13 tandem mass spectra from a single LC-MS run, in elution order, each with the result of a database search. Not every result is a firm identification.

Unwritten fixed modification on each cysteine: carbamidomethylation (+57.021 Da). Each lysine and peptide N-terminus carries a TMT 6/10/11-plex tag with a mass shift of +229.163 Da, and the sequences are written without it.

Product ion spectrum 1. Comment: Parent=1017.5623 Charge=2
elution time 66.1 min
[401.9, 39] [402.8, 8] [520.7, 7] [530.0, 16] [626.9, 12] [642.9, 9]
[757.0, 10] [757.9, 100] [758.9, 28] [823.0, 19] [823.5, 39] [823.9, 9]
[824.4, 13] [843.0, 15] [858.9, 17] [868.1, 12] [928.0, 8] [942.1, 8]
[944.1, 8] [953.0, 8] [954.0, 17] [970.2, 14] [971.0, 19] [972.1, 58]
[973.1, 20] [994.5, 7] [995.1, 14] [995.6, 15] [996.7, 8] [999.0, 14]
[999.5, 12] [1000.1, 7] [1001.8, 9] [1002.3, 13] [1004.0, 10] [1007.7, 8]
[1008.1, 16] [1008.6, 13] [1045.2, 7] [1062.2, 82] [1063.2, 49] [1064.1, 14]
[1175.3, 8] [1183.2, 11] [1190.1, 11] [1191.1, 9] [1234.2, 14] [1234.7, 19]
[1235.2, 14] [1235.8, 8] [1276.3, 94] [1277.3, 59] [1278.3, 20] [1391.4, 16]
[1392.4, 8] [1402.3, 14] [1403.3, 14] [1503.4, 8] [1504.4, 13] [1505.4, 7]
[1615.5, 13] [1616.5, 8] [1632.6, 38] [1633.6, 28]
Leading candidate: GN[+0.9840]QLDTLPPLQGPGQLR (70%); alternatively GNQ[+0.9840]LDTLPPLQGPGQLR (25%)
Peaks accounted for under the best match: [(626.9, "y6"), (868.1, "y8 +LQ"), (1062.2, "y10 +PP"), (1175.3, "y11 +L"), (1276.3, "y12 +T"), (1391.4, "y13 +D"), (1504.4, "y14 +L"), (1632.6, "y15 +Q"), (401.9, "b2 +GN[+0.9840]"), (530.0, "b3 +Q"), (642.9, "b4 +L"), (757.9, "b5 +D"), (972.1, "b7 +TL"), (1045.2, "y10-NH3"), (1615.5, "y15-NH3"), (954.0, "b7-H2O"), (944.1, "a7"), (1008.1, "parent-H2O^2"), (402.8, "b2 M+1"), (758.9, "b5 M+1"), (973.1, "b7 M+1"), (1063.2, "y10 M+1"), (1277.3, "y12 M+1"), (1392.4, "y13 M+1"), (1505.4, "y14 M+1"), (1616.5, "y15-NH3 M+1"), (1633.6, "y15 M+1")]

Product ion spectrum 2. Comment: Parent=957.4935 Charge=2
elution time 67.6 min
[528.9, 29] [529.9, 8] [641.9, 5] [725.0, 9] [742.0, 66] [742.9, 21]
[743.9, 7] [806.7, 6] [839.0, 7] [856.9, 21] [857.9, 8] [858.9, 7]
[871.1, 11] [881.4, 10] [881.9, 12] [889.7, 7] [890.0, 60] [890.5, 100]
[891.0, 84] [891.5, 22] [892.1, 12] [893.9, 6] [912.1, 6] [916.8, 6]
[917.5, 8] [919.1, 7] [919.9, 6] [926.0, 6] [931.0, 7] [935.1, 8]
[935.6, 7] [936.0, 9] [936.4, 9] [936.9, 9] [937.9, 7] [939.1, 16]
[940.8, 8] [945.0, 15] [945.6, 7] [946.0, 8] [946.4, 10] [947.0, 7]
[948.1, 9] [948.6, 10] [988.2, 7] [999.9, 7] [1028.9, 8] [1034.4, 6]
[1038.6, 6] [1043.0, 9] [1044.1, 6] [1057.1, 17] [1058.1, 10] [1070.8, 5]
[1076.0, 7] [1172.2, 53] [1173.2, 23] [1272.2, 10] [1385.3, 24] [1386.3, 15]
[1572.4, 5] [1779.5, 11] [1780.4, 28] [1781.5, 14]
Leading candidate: none found

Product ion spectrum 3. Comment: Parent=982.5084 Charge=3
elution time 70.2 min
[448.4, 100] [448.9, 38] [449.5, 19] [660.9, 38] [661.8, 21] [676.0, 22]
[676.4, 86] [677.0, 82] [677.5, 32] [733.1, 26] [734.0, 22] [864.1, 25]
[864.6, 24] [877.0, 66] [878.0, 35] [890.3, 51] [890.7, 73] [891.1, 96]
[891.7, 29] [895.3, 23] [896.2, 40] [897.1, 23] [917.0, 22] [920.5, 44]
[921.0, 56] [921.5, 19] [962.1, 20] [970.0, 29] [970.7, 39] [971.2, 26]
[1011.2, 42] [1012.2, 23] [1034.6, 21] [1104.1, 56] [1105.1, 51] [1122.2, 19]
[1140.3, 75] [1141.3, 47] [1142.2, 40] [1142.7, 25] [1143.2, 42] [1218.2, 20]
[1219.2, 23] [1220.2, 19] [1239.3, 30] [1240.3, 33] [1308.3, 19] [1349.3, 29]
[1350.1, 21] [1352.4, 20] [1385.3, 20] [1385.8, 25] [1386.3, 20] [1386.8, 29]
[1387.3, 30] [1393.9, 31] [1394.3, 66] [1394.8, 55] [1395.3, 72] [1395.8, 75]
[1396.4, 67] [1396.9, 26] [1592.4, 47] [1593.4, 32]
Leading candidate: TSQ[+0.9840]NSELNNMQDLVEDYKK selected as M+1 (40%); alternatively TSQN[+0.9840]SELN[+0.9840]NMQDLVEDYKK (20%); alternatively TSQ[+0.9840]N[+0.9840]SELNNMQDLVEDYKK (15%); alternatively TSQN[+0.9840]SELNN[+0.9840]MQDLVEDYKK (5%)
Peaks accounted for under the best match: [(733.1, "y2 +KK"), (896.2, "y3 +Y"), (448.4, "y3^2"), (1011.2, "y4 +D"), (1140.3, "y5 +E"), (1239.3, "y6 +V"), (1352.4, "y7 +L"), (864.1, "y10^2 +MQD"), (921.0, "y11^2 +N"), (1034.6, "y13^2 +LN"), (1142.7, "y15^2 +SE"), (660.9, "b4"), (877.0, "b6 +SE"), (1104.1, "b8 +LN"), (1218.2, "b9 +N"), (1349.3, "b10 +M"), (1592.4, "b12 +QD"), (1122.2, "y5-H2O"), (962.1, "a7"), (661.8, "b4 M+1"), (878.0, "b6 M+1"), (897.1, "y3 M+1"), (1012.2, "y4 M+1"), (1141.3, "y5 M+1"), (1350.1, "b10 M+1"), (1593.4, "b12 M+1")]

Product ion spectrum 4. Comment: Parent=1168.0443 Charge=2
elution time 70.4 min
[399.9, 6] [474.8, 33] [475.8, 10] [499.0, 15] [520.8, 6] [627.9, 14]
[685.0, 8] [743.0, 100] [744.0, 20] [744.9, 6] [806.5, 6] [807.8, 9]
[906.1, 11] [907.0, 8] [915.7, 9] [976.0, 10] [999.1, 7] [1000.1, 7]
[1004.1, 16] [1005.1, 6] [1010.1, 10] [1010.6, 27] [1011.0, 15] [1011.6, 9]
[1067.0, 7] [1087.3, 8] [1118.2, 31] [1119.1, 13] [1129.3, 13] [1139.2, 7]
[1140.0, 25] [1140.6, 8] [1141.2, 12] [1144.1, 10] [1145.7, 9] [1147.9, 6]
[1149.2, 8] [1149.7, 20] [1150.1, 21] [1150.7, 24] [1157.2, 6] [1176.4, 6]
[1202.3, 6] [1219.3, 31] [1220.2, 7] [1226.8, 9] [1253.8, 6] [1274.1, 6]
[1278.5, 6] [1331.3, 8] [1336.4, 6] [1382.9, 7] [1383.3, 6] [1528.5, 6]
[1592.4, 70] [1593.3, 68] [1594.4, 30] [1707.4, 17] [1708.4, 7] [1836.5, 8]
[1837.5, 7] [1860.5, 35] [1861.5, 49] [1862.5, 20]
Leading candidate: VAVEDGGFYTCVAFN[+0.9840]GQDR (30%)
Peaks accounted for: [(474.8, "y4"), (1067.0, "y9"), (1331.3, "y11 +YT"), (1592.4, "y14 +GGF"), (1707.4, "y15 +D"), (1836.5, "y16 +E"), (499.0, "b3 +VAV"), (627.9, "b4 +E"), (743.0, "b5 +D"), (1004.1, "b8 +GGF"), (1860.5, "b15"), (1150.1, "y10-H2O"), (1149.2, "b9-H2O"), (1139.2, "a9"), (475.8, "y4 M+1"), (744.0, "b5 M+1"), (1005.1, "b8 M+1"), (1593.3, "y14 M+1"), (1708.4, "y15 M+1"), (1837.5, "y16 M+1"), (1861.5, "b15 M+1")]

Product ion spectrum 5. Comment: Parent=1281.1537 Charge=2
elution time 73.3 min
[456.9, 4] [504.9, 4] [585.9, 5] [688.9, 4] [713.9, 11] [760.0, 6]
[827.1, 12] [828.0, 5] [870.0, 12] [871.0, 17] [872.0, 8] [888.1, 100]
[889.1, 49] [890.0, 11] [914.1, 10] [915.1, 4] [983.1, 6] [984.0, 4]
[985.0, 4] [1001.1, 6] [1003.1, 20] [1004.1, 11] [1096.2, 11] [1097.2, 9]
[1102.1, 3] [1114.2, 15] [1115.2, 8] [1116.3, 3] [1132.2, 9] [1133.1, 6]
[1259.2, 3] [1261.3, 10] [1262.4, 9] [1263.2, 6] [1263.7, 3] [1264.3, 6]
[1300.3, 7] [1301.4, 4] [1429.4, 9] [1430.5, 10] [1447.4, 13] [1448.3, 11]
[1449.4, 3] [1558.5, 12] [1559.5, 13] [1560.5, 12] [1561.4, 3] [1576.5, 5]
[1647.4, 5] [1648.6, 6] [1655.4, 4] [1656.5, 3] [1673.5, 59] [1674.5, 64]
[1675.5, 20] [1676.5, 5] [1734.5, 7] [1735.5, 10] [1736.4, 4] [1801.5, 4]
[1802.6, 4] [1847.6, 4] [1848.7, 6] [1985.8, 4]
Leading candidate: VQEQLSSLWEEN[+0.9840]QALATQTR (90%); alternatively VQEQLSSLWEENQ[+0.9840]ALATQTR (5%)
Peaks accounted for under the best match: [(504.9, "y4"), (688.9, "y6 +LA"), (760.0, "y7 +A"), (888.1, "y8 +Q"), (1003.1, "y9 +N[+0.9840]"), (1132.2, "y10 +E"), (1261.3, "y11 +E"), (1447.4, "y12 +W"), (1647.4, "y14 +SL"), (1734.5, "y15 +S"), (1847.6, "y16 +L"), (456.9, "b2 +VQ"), (585.9, "b3 +E"), (713.9, "b4 +Q"), (827.1, "b5 +L"), (914.1, "b6 +S"), (1001.1, "b7 +S"), (1114.2, "b8 +L"), (1300.3, "b9 +W"), (1429.4, "b10 +E"), (1558.5, "b11 +E"), (1673.5, "b12 +N[+0.9840]"), (1801.5, "b13 +Q"), (1985.8, "b15 +AL"), (870.0, "y8-H2O"), (871.0, "y8-NH3"), (983.1, "b7-H2O"), (1096.2, "b8-H2O"), (1655.4, "b12-H2O"), (828.0, "b5 M+1"), (872.0, "y8-NH3 M+1"), (889.1, "y8 M+1"), (915.1, "b6 M+1"), (984.0, "b7-H2O M+1"), (1004.1, "y9 M+1"), (1133.1, "y10 M+1"), (1262.4, "y11 M+1"), (1301.4, "b9 M+1"), (1448.3, "y12 M+1"), (1559.5, "b11 M+1"), (1648.6, "y14 M+1"), (1674.5, "b12 M+1"), (1802.6, "b13 M+1"), (1848.7, "y16 M+1")]

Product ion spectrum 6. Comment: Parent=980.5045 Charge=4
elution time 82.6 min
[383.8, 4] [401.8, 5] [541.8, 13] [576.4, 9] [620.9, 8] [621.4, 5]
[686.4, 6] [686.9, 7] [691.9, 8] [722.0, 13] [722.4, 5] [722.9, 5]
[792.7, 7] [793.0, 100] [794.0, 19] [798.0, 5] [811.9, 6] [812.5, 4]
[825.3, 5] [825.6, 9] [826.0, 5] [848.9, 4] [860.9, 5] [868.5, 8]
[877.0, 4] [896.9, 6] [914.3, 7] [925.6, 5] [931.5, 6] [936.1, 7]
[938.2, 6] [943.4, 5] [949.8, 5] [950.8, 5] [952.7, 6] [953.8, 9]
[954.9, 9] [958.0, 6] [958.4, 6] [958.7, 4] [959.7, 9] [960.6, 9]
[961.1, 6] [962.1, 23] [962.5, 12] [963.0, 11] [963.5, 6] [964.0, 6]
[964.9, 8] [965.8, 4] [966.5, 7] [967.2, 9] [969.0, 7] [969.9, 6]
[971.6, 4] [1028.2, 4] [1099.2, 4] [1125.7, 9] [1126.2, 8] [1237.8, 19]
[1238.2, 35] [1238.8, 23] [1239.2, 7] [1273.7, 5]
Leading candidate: Q[+0.9840]VEVIVDTGAMAPGAPQVQAEEAELTVEAGHTATLR (25%); alternatively QVEVIVDTGAMAPGAPQ[+0.9840]VQAEEAELTVEAGHTATLR (10%); alternatively QVEVIVDTGAMAPGAPQVQ[+0.9840]AEEAELTVEAGHTATLR (10%)
Peaks accounted for under the best match: [(1125.7, "y21^2"), (1238.2, "y24^2 +PGA"), (1273.7, "y25^2 +A"), (686.4, "b4")]

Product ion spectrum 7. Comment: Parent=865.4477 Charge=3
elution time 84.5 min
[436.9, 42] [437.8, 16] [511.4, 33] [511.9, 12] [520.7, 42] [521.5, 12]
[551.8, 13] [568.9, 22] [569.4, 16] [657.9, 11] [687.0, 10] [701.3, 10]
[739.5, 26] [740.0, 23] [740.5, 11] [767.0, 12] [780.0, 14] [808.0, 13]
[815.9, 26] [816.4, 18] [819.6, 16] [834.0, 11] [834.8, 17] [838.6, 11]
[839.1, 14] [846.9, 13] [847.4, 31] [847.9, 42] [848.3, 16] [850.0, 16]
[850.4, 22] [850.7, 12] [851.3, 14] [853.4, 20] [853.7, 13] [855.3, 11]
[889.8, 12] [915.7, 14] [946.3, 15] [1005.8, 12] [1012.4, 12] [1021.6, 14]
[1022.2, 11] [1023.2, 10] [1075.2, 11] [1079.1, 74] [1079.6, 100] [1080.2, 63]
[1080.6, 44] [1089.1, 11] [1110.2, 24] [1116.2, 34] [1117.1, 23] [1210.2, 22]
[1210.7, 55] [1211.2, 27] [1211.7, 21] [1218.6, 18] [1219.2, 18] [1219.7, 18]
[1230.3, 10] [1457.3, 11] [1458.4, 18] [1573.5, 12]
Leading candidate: DTLQEAN[+0.9840]DILN[+0.9840]NLKDFDR (30%); alternatively DTLQEANDILN[+0.9840]N[+0.9840]LKDFDR (30%); alternatively DTLQEAN[+0.9840]DILNN[+0.9840]LKDFDR (25%)
Peaks accounted for under the best match: [(436.9, "y3 +FDR"), (551.8, "y4 +D"), (511.4, "y6^2 +LK"), (739.5, "y10^2"), (889.8, "y13^2 +AN[+0.9840]D"), (1075.2, "y16^2 +LQE"), (687.0, "b4"), (1230.3, "b9"), (1458.4, "b11 +LN[+0.9840]"), (1021.6, "b14^2 +NLK"), (1079.6, "b15^2 +D"), (1210.7, "b17^2 +FD"), (437.8, "y3 M+1")]

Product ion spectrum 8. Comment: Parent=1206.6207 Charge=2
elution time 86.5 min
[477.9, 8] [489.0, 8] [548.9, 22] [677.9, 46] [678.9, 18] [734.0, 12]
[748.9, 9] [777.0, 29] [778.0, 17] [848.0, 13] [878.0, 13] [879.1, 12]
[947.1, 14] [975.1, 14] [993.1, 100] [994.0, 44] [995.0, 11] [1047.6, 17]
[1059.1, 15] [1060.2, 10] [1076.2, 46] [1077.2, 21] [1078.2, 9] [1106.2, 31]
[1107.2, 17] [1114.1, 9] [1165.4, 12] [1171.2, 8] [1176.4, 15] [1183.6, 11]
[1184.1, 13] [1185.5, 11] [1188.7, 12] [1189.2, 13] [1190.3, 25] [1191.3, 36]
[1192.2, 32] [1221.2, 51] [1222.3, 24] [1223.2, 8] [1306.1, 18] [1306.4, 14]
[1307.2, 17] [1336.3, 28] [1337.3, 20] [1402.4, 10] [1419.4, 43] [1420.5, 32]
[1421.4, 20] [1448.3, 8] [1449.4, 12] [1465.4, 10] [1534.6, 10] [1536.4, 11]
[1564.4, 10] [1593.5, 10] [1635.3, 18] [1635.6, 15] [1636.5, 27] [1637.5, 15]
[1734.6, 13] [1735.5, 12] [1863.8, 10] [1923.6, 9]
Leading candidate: TFAEVTDLDN[+0.9840]EVNNMLK (98%)
Peaks accounted for: [(489.0, "y2 +LK"), (734.0, "y4 +NM"), (848.0, "y5 +N"), (947.1, "y6 +V"), (1076.2, "y7 +E"), (1191.3, "y8 +N[+0.9840]"), (1419.4, "y10 +LD"), (1635.3, "y12 +TD"), (1734.6, "y13 +V"), (477.9, "b2 +TF"), (548.9, "b3 +A"), (677.9, "b4 +E"), (777.0, "b5 +V"), (878.0, "b6 +T"), (993.1, "b7 +D"), (1106.2, "b8 +L"), (1221.2, "b9 +D"), (1336.3, "b10 +N[+0.9840]"), (1465.4, "b11 +E"), (1564.4, "b12 +V"), (1059.1, "y7-NH3"), (975.1, "b7-H2O"), (1448.3, "b11-NH3"), (1536.4, "a12"), (678.9, "b4 M+1"), (778.0, "b5 M+1"), (994.0, "b7 M+1"), (1060.2, "y7-NH3 M+1"), (1077.2, "y7 M+1"), (1107.2, "b8 M+1"), (1192.2, "y8 M+1"), (1222.3, "b9 M+1"), (1337.3, "b10 M+1"), (1420.5, "y10 M+1"), (1735.5, "y13 M+1")]

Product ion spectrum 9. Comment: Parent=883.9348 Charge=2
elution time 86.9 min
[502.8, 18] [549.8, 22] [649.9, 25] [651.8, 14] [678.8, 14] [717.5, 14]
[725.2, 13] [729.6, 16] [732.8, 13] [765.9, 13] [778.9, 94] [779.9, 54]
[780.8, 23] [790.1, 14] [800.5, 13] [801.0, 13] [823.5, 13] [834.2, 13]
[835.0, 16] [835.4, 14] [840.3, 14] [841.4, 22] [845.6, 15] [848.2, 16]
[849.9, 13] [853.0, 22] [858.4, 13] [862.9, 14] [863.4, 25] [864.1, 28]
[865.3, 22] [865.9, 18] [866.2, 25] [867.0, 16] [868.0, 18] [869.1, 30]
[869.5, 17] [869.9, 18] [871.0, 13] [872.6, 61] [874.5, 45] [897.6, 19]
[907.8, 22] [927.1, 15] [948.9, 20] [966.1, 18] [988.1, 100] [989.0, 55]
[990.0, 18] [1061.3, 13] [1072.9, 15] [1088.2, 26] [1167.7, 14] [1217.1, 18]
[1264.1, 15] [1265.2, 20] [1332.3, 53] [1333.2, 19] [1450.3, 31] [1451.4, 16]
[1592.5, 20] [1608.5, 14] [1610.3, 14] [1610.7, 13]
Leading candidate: SWFEPLVEDMQ[+0.9840]R (95%)
Peaks accounted for: [(549.8, "y4"), (678.8, "y5 +E"), (988.1, "y8 +PLV"), (1264.1, "y10 +FE"), (1450.3, "y11 +W"), (502.8, "b2 +SW"), (649.9, "b3 +F"), (778.9, "b4 +E"), (1088.2, "b7 +PLV"), (1217.1, "b8 +E"), (1332.3, "b9 +D"), (1592.5, "b11 +MQ[+0.9840]"), (848.2, "a5"), (874.5, "parent-H2O^2"), (779.9, "b4 M+1"), (989.0, "y8 M+1"), (1333.2, "b9 M+1"), (1451.4, "y11 M+1")]

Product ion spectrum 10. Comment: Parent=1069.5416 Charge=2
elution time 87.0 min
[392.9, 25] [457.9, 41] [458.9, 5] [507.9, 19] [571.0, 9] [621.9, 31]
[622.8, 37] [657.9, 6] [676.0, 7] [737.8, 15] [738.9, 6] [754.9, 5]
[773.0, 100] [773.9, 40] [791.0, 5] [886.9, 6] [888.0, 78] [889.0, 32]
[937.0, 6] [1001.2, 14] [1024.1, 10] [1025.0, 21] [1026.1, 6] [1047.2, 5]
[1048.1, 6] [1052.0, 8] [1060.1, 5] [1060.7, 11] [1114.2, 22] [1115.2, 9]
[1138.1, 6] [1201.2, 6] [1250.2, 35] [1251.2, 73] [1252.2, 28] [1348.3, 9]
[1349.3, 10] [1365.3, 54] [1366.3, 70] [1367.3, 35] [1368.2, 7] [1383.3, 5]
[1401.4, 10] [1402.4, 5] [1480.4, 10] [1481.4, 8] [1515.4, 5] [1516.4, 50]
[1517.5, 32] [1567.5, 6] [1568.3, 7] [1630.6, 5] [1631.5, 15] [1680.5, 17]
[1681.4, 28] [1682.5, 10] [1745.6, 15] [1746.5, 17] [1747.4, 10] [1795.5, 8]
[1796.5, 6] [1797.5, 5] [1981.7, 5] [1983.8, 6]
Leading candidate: IDLSN[+0.9840]N[+0.9840]LISSIDNDAFR (99%)
Peaks accounted for: [(392.9, "y3 +AFR"), (507.9, "y4 +D"), (621.9, "y5 +N"), (937.0, "y8 +SID"), (1024.1, "y9 +S"), (1250.2, "y11 +LI"), (1365.3, "y12 +N[+0.9840]"), (1480.4, "y13 +N[+0.9840]"), (1567.5, "y14 +S"), (1680.5, "y15 +L"), (1795.5, "y16 +D"), (457.9, "b2 +ID"), (571.0, "b3 +L"), (657.9, "b4 +S"), (773.0, "b5 +N[+0.9840]"), (888.0, "b6 +N[+0.9840]"), (1001.2, "b7 +L"), (1114.2, "b8 +I"), (1201.2, "b9 +S"), (1401.4, "b11 +SI"), (1516.4, "b12 +D"), (1630.6, "b13 +N"), (1745.6, "b14 +D"), (1348.3, "y12-NH3"), (754.9, "b5-H2O"), (1383.3, "b11-H2O"), (1060.1, "parent-H2O^2"), (458.9, "b2 M+1"), (773.9, "b5 M+1"), (889.0, "b6 M+1"), (1115.2, "b8 M+1"), (1402.4, "b11 M+1"), (1481.4, "y13 M+1"), (1517.5, "b12 M+1"), (1746.5, "b14 M+1"), (1796.5, "y16 M+1")]

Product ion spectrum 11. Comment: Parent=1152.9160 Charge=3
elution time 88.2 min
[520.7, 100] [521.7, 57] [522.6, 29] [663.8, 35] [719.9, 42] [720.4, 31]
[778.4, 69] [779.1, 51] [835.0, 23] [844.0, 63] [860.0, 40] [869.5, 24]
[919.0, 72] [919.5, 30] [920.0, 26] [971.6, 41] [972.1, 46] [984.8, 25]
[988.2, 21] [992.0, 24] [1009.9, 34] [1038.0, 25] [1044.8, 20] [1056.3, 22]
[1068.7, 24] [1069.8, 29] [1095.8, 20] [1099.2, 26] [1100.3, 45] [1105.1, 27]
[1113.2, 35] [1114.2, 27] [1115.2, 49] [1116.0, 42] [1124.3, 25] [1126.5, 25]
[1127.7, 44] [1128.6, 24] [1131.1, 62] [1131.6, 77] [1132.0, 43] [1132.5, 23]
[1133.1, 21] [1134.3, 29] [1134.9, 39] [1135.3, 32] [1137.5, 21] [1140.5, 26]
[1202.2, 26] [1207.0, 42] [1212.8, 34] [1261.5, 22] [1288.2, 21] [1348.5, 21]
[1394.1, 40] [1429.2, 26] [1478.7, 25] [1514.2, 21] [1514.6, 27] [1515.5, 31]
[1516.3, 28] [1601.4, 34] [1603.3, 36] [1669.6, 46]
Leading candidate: AN[+0.9840]N[+0.9840]NIDALEASIVISVSPSAGSPSAP[+15.9949]GSSMPIR (30%)
Peaks accounted for: [(860.0, "y8"), (1115.2, "y11 +PSA"), (1202.2, "y12 +S"), (1514.6, "y16"), (1601.4, "y17 +S"), (1100.3, "y23^2"), (1669.6, "b14"), (972.1, "b17^2 +SVS"), (1099.2, "b20^2 +PSA"), (1127.7, "b21^2 +G"), (1116.0, "y11 M+1"), (1515.5, "y16 M+1")]

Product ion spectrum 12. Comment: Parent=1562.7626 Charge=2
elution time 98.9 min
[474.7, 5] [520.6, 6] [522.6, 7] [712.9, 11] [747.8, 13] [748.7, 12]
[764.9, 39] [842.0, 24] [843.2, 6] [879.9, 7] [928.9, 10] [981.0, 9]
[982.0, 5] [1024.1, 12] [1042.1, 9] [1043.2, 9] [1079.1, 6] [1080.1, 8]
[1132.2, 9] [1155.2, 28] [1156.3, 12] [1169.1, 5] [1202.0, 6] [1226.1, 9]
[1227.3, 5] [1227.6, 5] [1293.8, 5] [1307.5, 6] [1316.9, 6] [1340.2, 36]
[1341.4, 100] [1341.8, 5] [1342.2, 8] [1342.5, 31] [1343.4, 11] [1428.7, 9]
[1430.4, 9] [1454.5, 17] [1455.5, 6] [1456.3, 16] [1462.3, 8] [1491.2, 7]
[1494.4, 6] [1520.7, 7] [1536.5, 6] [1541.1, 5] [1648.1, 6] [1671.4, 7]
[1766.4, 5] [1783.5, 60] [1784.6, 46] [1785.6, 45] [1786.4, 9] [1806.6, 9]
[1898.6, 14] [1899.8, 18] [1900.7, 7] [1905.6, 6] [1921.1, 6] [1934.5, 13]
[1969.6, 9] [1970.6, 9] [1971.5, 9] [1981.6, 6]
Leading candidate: LQELESLIAN[+0.9840]LGTGDEMVTDQAFEDR (70%); alternatively LQ[+0.9840]ELESLIANLGTGDEMVTDQAFEDR (15%)
Peaks accounted for under the best match: [(764.9, "y6"), (879.9, "y7 +D"), (981.0, "y8 +T"), (1080.1, "y9 +V"), (1340.2, "y11 +EM"), (1783.5, "y16"), (1898.6, "y17 +N[+0.9840]"), (1969.6, "y18 +A"), (1155.2, "b8"), (1341.4, "b10 +AN[+0.9840]"), (1454.5, "b11 +L"), (1766.4, "y16-NH3"), (1024.1, "b7-H2O"), (982.0, "y8 M+1"), (1156.3, "b8 M+1"), (1455.5, "b11 M+1"), (1970.6, "y18 M+1")]

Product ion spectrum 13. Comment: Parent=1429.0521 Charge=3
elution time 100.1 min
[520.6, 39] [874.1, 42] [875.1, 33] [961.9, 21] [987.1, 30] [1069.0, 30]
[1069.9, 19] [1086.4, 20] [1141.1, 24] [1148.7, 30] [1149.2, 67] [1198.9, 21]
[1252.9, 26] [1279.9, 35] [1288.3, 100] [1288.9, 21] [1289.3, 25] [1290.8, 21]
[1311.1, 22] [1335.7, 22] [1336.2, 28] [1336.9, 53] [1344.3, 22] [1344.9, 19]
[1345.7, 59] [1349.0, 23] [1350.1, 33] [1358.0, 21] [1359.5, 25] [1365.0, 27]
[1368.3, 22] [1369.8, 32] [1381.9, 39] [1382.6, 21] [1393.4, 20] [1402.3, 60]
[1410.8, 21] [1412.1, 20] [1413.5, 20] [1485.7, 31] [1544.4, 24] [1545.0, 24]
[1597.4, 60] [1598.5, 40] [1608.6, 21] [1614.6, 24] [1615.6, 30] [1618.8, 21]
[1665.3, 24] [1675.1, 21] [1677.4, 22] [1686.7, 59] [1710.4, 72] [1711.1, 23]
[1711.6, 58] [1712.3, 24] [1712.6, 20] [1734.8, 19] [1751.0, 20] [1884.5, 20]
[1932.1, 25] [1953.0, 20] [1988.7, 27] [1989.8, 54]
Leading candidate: DSDMDYIQ[+0.9840]TDAIINYGNSGGPLVN[+0.9840]LDGEVIGINTLK (15%); alternatively DSDMDYIQTDAIIN[+0.9840]YGNSGGPLVN[+0.9840]LDGEVIGINTLK (10%); alternatively DSDMDYIQ[+0.9840]TDAIINYGN[+0.9840]SGGPLVNLDGEVIGINTLK (10%); alternatively DSDMDYIQTDAIIN[+0.9840]YGN[+0.9840]SGGPLVNLDGEVIGINTLK (10%)
Peaks accounted for under the best match: [(874.1, "y6"), (1086.4, "y8 +VI"), (1615.6, "y13"), (1149.2, "y21^2"), (1344.3, "y24^2 +INY"), (1544.4, "y28^2"), (1608.6, "y29^2 +Q[+0.9840]"), (1665.3, "y30^2 +I"), (1988.7, "b15"), (1393.4, "b24^2"), (1734.8, "b31^2"), (1335.7, "b23^2 or y24-NH3^2")]

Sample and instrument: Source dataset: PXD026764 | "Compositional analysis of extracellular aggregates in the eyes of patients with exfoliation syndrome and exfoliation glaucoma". The sample under study is from Homo sapiens. Lens capsule and aqueous humor from cataract surgery patients with exfoliation syndrome or exfoliation glaucoma were compared with cataract controls using TMT proteomics. The aim was to define the composition of exfoliation material and find biomarkers. Capsules decellularized, lysed in SDS, S-trap trypsin digestion, TMT 11-plex labeling, pH 9 reversed-phase step elution by ACN percentage, then low-pH C18 nanoLC on Orbitrap Fusion with MS3 reporter detection. Digest: trypsin. Spectra were recorded on Orbitrap Fusion using CID fragmentation. Expect fragment mass errors of up to 0.5 m/z.